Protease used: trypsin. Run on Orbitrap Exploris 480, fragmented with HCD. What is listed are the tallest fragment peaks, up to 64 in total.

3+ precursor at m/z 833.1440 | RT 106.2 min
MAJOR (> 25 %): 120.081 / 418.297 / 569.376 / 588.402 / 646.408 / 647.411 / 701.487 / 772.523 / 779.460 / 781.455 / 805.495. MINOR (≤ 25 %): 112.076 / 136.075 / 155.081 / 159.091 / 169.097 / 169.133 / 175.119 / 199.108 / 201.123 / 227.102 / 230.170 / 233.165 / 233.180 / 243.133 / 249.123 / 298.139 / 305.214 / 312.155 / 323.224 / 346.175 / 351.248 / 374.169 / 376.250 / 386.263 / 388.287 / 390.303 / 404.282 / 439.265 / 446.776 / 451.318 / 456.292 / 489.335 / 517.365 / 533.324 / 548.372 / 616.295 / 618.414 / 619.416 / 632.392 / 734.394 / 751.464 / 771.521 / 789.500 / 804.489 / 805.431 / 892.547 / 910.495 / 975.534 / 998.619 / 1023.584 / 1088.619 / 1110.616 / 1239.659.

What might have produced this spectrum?
- (tmtpro)-ALVLAPEFLESLEPDLPALR	secure, 99%

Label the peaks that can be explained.
175.119 is y1 | 456.292 is y4 | 569.376 is y5 | 781.455 is y7 | 910.495 is y8 | 1023.584 is y9 | 1110.616 is y10 | 1239.659 is y11 | 376.250 is b1 | 489.335 is b2 | 588.402 is b3 | 701.487 is b4 | 772.523 is b5 | 998.619 is b7 | 439.265 is y4-NH3 | 298.139 is internal APE | 374.169 is internal PEF | 616.295 is internal PEFLE | 120.081 is immonium F | 305.214 is whole tag